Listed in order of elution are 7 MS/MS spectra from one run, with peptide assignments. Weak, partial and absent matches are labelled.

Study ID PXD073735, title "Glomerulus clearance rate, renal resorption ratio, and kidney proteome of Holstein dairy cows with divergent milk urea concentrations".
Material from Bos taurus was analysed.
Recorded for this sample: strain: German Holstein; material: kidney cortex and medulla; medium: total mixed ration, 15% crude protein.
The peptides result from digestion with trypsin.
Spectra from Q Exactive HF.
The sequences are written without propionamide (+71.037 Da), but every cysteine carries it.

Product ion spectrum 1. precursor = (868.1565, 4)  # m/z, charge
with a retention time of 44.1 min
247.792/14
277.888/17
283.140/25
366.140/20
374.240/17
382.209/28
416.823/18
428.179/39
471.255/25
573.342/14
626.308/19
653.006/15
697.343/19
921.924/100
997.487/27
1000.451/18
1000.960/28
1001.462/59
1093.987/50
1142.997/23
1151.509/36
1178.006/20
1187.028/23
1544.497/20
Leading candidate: NVSVAPGSADVVAN[Deamidated]GEGTPGDEQAENKGEDQAGAVK as its M+1 isotope
ID confidence: high
Other possibilities: none in contention
Fragment matches:
247.792/14 <unknown>
277.888/17 <unknown>
283.140/25 <b_3-H2O>
366.140/20 <unknown>
374.240/17 <y_4>
382.209/28 <b_4-H2O>
416.823/18 <unknown>
428.179/39 <PGSAD internal>
471.255/25 <b_5>
573.342/14 <y_6>
626.308/19 <unknown>
653.006/15 <unknown>
697.343/19 <unknown>
921.924/100 <y_18++>
997.487/27 <b_11>
1000.451/18 <unknown>
1000.960/28 <y_20++>
1001.462/59 <y_20++ 13C>
1093.987/50 <y_22++>
1142.997/23 <y_23-NH3++>
1151.509/36 <y_23++>
1178.006/20 <y_24-H2O++>
1187.028/23 <y_24++>
1544.497/20 <unknown>

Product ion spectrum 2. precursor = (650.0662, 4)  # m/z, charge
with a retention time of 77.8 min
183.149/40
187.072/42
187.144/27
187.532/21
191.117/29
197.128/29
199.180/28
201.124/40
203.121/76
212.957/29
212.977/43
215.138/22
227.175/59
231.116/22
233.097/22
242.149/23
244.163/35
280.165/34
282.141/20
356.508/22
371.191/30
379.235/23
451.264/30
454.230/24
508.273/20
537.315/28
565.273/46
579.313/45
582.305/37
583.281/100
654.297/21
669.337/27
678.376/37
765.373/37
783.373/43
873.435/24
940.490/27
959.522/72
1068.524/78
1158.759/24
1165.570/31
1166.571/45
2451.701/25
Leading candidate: FAMELEGEQPLSVPPSTNSMLYR as its M+1 isotope
ID confidence: high
Other possibilities: none in contention
Fragment matches:
183.149/40 <unknown>
187.072/42 <unknown>
187.144/27 <unknown>
187.532/21 <unknown>
191.117/29 <a_2>
197.128/29 <unknown>
199.180/28 <unknown>
201.124/40 <unknown>
203.121/76 <unknown>
212.957/29 <unknown>
212.977/43 <unknown>
215.138/22 <unknown>
227.175/59 <unknown>
231.116/22 <unknown>
233.097/22 <unknown>
242.149/23 <unknown>
244.163/35 <unknown>
280.165/34 <unknown>
282.141/20 <unknown>
356.508/22 <unknown>
371.191/30 <unknown>
379.235/23 <unknown>
451.264/30 <y_3>
454.230/24 <unknown>
508.273/20 <unknown>
537.315/28 <unknown>
565.273/46 <y_4-NH3>
579.313/45 <unknown>
582.305/37 <y_4>
583.281/100 <y_10++>
654.297/21 <unknown>
669.337/27 <y_5>
678.376/37 <unknown>
765.373/37 <y_6-H2O>
783.373/43 <y_6>
873.435/24 <unknown>
940.490/27 <unknown>
959.522/72 <unknown>
1068.524/78 <y_9>
1158.759/24 <unknown>
1165.570/31 <y_10>
1166.571/45 <y_10 13C>
2451.701/25 <unknown>

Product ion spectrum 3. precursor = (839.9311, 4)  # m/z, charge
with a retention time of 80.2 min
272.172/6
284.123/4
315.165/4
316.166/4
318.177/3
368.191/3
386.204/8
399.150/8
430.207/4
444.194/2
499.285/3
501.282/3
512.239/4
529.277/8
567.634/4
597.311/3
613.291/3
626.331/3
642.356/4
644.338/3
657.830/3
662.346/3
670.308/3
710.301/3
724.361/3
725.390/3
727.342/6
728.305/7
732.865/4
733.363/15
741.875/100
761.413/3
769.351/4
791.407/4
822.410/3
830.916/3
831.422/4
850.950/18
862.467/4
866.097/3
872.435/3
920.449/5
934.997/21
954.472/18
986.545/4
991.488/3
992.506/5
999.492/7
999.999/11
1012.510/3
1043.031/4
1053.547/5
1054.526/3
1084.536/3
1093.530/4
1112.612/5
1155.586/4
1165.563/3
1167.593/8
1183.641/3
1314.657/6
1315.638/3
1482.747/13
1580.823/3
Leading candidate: SVQAIYVPADDLTDPAPATTFAHLDATTVLSR
ID confidence: high
Other possibilities: none in contention
Fragment matches:
272.172/6 <unknown>
284.123/4 <PAD internal>
315.165/4 <b_3>
316.166/4 <unknown>
318.177/3 <unknown>
368.191/3 <b_4-H2O>
386.204/8 <b_4>
399.150/8 <PADD internal>
430.207/4 <unknown>
444.194/2 <unknown>
499.285/3 <b_5>
501.282/3 <unknown>
512.239/4 <unknown>
529.277/8 <unknown>
567.634/4 <y_16+++>
597.311/3 <unknown>
613.291/3 <unknown>
626.331/3 <unknown>
642.356/4 <unknown>
644.338/3 <b_6-H2O>
657.830/3 <unknown>
662.346/3 <b_6>
670.308/3 <unknown>
710.301/3 <unknown>
724.361/3 <unknown>
725.390/3 <unknown>
727.342/6 <unknown>
728.305/7 <unknown>
732.865/4 <unknown>
733.363/15 <unknown>
741.875/100 <unknown>
761.413/3 <b_7>
769.351/4 <unknown>
791.407/4 <unknown>
822.410/3 <unknown>
830.916/3 <unknown>
831.422/4 <unknown>
850.950/18 <y_16++>
862.467/4 <y_8>
866.097/3 <y_25+++>
872.435/3 <unknown>
920.449/5 <unknown>
934.997/21 <y_18++>
954.472/18 <unknown>
986.545/4 <unknown>
991.488/3 <unknown>
992.506/5 <y_19++>
999.492/7 <unknown>
999.999/11 <unknown>
1012.510/3 <unknown>
1043.031/4 <y_20++>
1053.547/5 <unknown>
1054.526/3 <unknown>
1084.536/3 <unknown>
1093.530/4 <unknown>
1112.612/5 <y_10>
1155.586/4 <unknown>
1165.563/3 <unknown>
1167.593/8 <unknown>
1183.641/3 <y_11>
1314.657/6 <unknown>
1315.638/3 <unknown>
1482.747/13 <b_29-H2O++>
1580.823/3 <unknown>

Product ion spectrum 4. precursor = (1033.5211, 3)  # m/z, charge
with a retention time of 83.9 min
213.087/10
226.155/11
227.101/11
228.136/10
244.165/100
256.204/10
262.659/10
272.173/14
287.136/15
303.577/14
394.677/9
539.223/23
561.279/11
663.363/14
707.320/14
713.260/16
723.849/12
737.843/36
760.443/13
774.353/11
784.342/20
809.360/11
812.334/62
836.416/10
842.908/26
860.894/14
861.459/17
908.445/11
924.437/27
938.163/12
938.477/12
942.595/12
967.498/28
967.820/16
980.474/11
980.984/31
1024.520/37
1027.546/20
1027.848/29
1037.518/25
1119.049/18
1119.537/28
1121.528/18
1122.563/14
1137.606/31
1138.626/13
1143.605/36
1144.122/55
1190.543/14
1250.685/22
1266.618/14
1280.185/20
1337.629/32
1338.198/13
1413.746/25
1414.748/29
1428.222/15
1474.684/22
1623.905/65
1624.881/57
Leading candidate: AQSHDCVPVLSEHPLYILYTSGTTGLPK as its M+1 isotope
ID confidence: high
Other possibilities: none in contention
Fragment matches:
213.087/10 <unknown>
226.155/11 <y_2-H2O>
227.101/11 <unknown>
228.136/10 <unknown>
244.165/100 <y_2>
256.204/10 <unknown>
262.659/10 <unknown>
272.173/14 <unknown>
287.136/15 <b_3>
303.577/14 <unknown>
394.677/9 <unknown>
539.223/23 <b_5>
561.279/11 <b_10++>
663.363/14 <unknown>
707.320/14 <unknown>
713.260/16 <b_6>
723.849/12 <unknown>
737.843/36 <b_13++>
760.443/13 <unknown>
774.353/11 <unknown>
784.342/20 <a_7>
809.360/11 <unknown>
812.334/62 <b_7>
836.416/10 <unknown>
842.908/26 <b_15++>
860.894/14 <unknown>
861.459/17 <y_9>
908.445/11 <unknown>
924.437/27 <b_16++>
938.163/12 <unknown>
938.477/12 <unknown>
942.595/12 <unknown>
967.498/28 <unknown>
967.820/16 <unknown>
980.474/11 <unknown>
980.984/31 <b_17++>
1024.520/37 <y_10>
1027.546/20 <unknown>
1027.848/29 <unknown>
1037.518/25 <b_18++>
1119.049/18 <b_19++>
1119.537/28 <unknown>
1121.528/18 <b_10>
1122.563/14 <unknown>
1137.606/31 <y_11>
1138.626/13 <unknown>
1143.605/36 <y_21++>
1144.122/55 <unknown>
1190.543/14 <b_11-H2O>
1250.685/22 <y_12>
1266.618/14 <unknown>
1280.185/20 <y_23++>
1337.629/32 <b_12>
1338.198/13 <unknown>
1413.746/25 <y_13>
1414.748/29 <y_13 13C>
1428.222/15 <unknown>
1474.684/22 <b_13>
1623.905/65 <y_15>
1624.881/57 <unknown>

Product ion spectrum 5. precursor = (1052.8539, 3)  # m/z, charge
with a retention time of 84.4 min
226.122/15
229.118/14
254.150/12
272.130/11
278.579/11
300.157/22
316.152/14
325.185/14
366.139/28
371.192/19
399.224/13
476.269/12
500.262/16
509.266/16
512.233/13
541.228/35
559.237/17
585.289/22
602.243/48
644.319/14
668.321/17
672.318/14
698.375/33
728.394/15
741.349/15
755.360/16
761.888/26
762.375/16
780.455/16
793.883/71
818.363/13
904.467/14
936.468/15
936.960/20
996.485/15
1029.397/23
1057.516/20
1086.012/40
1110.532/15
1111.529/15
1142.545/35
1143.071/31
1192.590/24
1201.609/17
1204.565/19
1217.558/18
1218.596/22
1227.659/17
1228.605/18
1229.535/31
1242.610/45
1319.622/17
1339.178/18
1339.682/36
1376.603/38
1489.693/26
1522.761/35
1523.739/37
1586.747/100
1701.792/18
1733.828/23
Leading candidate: SVEDAGITVIGELGLDPGLDHMLAM[Oxidation]ETIDK as its M+1 isotope
ID confidence: high
Other possibilities: none in contention
Fragment matches:
226.122/15 <unknown>
229.118/14 <unknown>
254.150/12 <unknown>
272.130/11 <unknown>
278.579/11 <unknown>
300.157/22 <IGE internal>
316.152/14 <b_3>
325.185/14 <unknown>
366.139/28 <unknown>
371.192/19 <unknown>
399.224/13 <VIGE internal>
476.269/12 <y_4>
500.262/16 <unknown>
509.266/16 <unknown>
512.233/13 <unknown>
541.228/35 <b_6-H2O>
559.237/17 <b_6>
585.289/22 <unknown>
602.243/48 <unknown>
644.319/14 <a_7>
668.321/17 <unknown>
672.318/14 <b_7>
698.375/33 <unknown>
728.394/15 <unknown>
741.349/15 <unknown>
755.360/16 <b_8-H2O>
761.888/26 <unknown>
762.375/16 <unknown>
780.455/16 <unknown>
793.883/71 <y_14++>
818.363/13 <unknown>
904.467/14 <unknown>
936.468/15 <y_8>
936.960/20 <unknown>
996.485/15 <unknown>
1029.397/23 <unknown>
1057.516/20 <y_19++>
1086.012/40 <y_20++>
1110.532/15 <b_22++>
1111.529/15 <unknown>
1142.545/35 <y_21++>
1143.071/31 <unknown>
1192.590/24 <unknown>
1201.609/17 <unknown>
1204.565/19 <y_10>
1217.558/18 <unknown>
1218.596/22 <unknown>
1227.659/17 <unknown>
1228.605/18 <unknown>
1229.535/31 <unknown>
1242.610/45 <y_23++>
1319.622/17 <y_11>
1339.178/18 <unknown>
1339.682/36 <unknown>
1376.603/38 <unknown>
1489.693/26 <y_13>
1522.761/35 <y_14-CH4SO>
1523.739/37 <unknown>
1586.747/100 <y_14>
1701.792/18 <y_15>
1733.828/23 <unknown>

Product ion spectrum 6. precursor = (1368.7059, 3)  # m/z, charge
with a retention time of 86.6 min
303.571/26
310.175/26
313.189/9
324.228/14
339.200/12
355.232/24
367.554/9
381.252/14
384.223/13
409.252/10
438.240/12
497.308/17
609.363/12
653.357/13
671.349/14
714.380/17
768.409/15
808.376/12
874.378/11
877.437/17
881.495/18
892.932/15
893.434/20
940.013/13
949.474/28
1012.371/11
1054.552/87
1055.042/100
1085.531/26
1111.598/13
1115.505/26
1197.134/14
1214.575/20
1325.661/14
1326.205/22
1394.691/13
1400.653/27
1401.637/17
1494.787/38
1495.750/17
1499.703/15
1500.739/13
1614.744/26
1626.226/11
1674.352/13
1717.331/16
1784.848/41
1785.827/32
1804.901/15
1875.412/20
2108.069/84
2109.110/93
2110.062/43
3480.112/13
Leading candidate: LQIAACSNQDPLQGTTGLIPLLGIDVWEHAYYLQYK as its M+1 isotope
ID confidence: high
Other possibilities: none in contention
Fragment matches:
303.571/26 <unknown>
310.175/26 <y_2>
313.189/9 <unknown>
324.228/14 <LIP internal>
339.200/12 <PLQ internal>
355.232/24 <b_3>
367.554/9 <unknown>
381.252/14 <unknown>
384.223/13 <QIAA internal>
409.252/10 <unknown>
438.240/12 <unknown>
497.308/17 <b_5>
609.363/12 <unknown>
653.357/13 <unknown>
671.349/14 <b_6>
714.380/17 <y_5>
768.409/15 <unknown>
808.376/12 <unknown>
874.378/11 <unknown>
877.437/17 <y_6>
881.495/18 <unknown>
892.932/15 <y_14++>
893.434/20 <y_14++ 13C>
940.013/13 <unknown>
949.474/28 <y_15++>
1012.371/11 <unknown>
1054.552/87 <y_17++>
1055.042/100 <unknown>
1085.531/26 <y_8>
1111.598/13 <unknown>
1115.505/26 <b_10>
1197.134/14 <unknown>
1214.575/20 <y_9>
1325.661/14 <unknown>
1326.205/22 <unknown>
1394.691/13 <unknown>
1400.653/27 <y_10>
1401.637/17 <unknown>
1494.787/38 <y_26++>
1495.750/17 <unknown>
1499.703/15 <y_11>
1500.739/13 <unknown>
1614.744/26 <y_12>
1626.226/11 <unknown>
1674.352/13 <unknown>
1717.331/16 <unknown>
1784.848/41 <y_14>
1785.827/32 <unknown>
1804.901/15 <unknown>
1875.412/20 <unknown>
2108.069/84 <y_17>
2109.110/93 <unknown>
2110.062/43 <unknown>
3480.112/13 <unknown>

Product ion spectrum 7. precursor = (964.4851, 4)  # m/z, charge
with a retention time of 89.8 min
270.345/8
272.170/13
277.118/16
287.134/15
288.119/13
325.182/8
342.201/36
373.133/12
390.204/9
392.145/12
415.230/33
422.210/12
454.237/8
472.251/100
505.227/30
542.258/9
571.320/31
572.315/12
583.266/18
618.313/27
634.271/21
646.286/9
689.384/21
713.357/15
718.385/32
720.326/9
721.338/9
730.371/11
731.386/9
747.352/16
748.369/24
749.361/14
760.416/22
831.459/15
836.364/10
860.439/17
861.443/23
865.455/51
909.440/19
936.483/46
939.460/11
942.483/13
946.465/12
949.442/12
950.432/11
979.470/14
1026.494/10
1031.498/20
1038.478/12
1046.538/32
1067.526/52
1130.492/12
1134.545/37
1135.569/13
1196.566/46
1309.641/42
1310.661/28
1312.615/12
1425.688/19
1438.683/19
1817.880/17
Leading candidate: GGEEPLPEGLFWLLVTGQIPTEEQVSWLSQEWAK as its M+1 isotope
ID confidence: moderate
Other possibilities: GGEEPLPEGLFWLLVTGQ[Deamidated]IPTEEQVSWLSQEWAK (very low)
Fragment matches for the leading candidate:
270.345/8 <unknown>
272.170/13 <unknown>
277.118/16 <unknown>
287.134/15 <unknown>
288.119/13 <unknown>
325.182/8 <unknown>
342.201/36 <unknown>
373.133/12 <b_4>
390.204/9 <unknown>
392.145/12 <unknown>
415.230/33 <unknown>
422.210/12 <unknown>
454.237/8 <unknown>
472.251/100 <unknown>
505.227/30 <unknown>
542.258/9 <unknown>
571.320/31 <unknown>
572.315/12 <unknown>
583.266/18 <b_6>
618.313/27 <unknown>
634.271/21 <unknown>
646.286/9 <unknown>
689.384/21 <unknown>
713.357/15 <unknown>
718.385/32 <unknown>
720.326/9 <unknown>
721.338/9 <unknown>
730.371/11 <unknown>
731.386/9 <unknown>
747.352/16 <unknown>
748.369/24 <y_6>
749.361/14 <unknown>
760.416/22 <unknown>
831.459/15 <unknown>
836.364/10 <unknown>
860.439/17 <unknown>
861.443/23 <y_7>
865.455/51 <unknown>
909.440/19 <y_15++>
936.483/46 <unknown>
939.460/11 <unknown>
942.483/13 <unknown>
946.465/12 <unknown>
949.442/12 <unknown>
950.432/11 <unknown>
979.470/14 <b_10>
1026.494/10 <unknown>
1031.498/20 <unknown>
1038.478/12 <unknown>
1046.538/32 <unknown>
1067.526/52 <unknown>
1130.492/12 <unknown>
1134.545/37 <y_9>
1135.569/13 <unknown>
1196.566/46 <unknown>
1309.641/42 <unknown>
1310.661/28 <unknown>
1312.615/12 <b_12>
1425.688/19 <b_13>
1438.683/19 <unknown>
1817.880/17 <y_15>